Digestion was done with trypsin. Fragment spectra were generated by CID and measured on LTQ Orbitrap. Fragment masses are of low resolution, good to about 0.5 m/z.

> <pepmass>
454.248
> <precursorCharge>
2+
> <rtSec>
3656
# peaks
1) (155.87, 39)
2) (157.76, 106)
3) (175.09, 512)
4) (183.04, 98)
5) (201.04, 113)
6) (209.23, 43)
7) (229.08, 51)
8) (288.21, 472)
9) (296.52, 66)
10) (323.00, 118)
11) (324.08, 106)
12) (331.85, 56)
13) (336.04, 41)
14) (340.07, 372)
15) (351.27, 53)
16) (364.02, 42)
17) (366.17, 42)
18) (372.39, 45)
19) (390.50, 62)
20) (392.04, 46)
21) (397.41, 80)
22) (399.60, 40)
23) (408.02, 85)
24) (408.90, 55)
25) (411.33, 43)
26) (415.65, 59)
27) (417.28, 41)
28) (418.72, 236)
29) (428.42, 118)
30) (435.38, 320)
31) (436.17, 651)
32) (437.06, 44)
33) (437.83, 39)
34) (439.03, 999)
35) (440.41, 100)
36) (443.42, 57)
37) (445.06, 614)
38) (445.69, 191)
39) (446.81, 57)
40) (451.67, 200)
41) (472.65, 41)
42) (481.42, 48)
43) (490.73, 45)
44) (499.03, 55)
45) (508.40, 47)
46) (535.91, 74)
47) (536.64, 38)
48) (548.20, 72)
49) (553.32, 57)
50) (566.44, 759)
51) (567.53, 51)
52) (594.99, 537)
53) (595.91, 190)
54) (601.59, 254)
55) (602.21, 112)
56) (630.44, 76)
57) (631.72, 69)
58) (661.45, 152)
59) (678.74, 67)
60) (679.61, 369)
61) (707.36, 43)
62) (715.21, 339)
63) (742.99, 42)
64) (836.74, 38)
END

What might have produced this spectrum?
EVLDYIR
Reliability: confident, 99%
Other candidates: none

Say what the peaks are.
{"566.44": "y4", "445.06": "p-H2O++", "175.09": "y1", "288.21": "y2", "679.61": "y5", "451.67": "y3", "661.45": "y5-H2O", "602.21": "b5-H2O", "567.53": "y4 isotope"}

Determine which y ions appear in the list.
y1, y2, y3, y4 and y5.

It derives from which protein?
Helix-turn-helix domain-containing protein (CPZ25_018555, A0A4P9CC36), residues 129 to 135.

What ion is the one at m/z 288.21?
The identity of the m/z 288.21 peak is y2: the last 2 residues (IR), charge 1+.